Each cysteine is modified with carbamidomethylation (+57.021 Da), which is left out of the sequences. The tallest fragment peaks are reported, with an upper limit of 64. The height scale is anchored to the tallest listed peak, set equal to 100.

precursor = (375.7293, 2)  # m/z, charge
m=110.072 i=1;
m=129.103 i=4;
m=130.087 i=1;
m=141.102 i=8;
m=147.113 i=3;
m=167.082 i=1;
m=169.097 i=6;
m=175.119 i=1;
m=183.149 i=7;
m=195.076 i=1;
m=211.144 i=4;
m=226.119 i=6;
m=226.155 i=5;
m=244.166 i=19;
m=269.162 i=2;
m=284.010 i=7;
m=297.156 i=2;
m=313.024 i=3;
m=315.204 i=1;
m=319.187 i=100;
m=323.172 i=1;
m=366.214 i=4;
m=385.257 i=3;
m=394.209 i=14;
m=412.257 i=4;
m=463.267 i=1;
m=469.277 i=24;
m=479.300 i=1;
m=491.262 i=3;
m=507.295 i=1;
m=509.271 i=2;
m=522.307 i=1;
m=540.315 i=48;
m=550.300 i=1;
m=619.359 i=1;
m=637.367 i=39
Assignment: LPAGPAPK (prob. 99%)
Precursor error: +0.6 ppm
Backbone bonds with an ion: 7 of 7
Observed mass: 749.444 Da
Fragment annotation: 129.103 (y1-H2O), 130.087 (y1-NH3), 141.102 (int PA-CO), 147.113 (y1), 169.097 (int PA), 183.149 (a2), 211.144 (b2), 226.119 (int PAG), 226.155 (y2-H2O), 244.166 (y2), 297.156 (int AGPA), 315.204 (y3), 319.187 (y7++), 323.172 (int PAGP), 394.209 (int PAGPA), 412.257 (y4), 469.277 (y5), 479.300 (a6), 491.262 (int PAGPAP), 507.295 (b6), 540.315 (y6), 637.367 (y7)

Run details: The specimen is from Homo sapiens. How were the ions fragmented? By HCD.